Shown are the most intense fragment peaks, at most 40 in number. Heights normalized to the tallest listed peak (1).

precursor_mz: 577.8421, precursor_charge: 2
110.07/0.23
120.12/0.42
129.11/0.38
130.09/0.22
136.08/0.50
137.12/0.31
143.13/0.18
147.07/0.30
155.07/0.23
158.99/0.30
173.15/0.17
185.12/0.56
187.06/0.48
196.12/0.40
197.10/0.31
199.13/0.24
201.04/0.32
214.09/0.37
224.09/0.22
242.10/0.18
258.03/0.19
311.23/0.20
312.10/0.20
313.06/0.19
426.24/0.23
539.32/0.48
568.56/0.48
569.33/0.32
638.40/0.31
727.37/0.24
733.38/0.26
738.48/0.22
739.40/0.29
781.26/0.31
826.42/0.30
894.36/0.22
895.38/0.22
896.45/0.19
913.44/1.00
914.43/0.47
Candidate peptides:
#1 QLSSTVLLQR(+10) (firm)
Modified residues: a heavy SILAC label on R10
Chemical formula: C43[13C]6H89N11[15N]4O16
Mass error: +0.2 ppm
Taxon: Homo sapiens
Neutral mass: 1153.670 Da
Residues whose order the peaks leave open: Q1-L2, L8-Q9
Interpreted peaks: [(185.12, "y1+"), (214.09, "a2+"), (224.09, "b2-H2O+"), (242.10, "b2+"), (311.23, "b3-H2O+"), (426.24, "y3+"), (539.32, "y4+"), (568.56, "parent-H2O++"), (638.40, "y5+"), (739.40, "y6+"), (826.42, "y7+"), (913.44, "y8+"), (914.43, "y8+ isotope")]

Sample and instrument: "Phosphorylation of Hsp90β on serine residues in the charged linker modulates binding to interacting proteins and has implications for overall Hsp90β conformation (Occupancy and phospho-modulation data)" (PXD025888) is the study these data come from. The sample analysed here came from Homo sapiens. Spectra were acquired on Orbitrap Fusion. The fragment scans are low resolution (about ±0.5 m/z).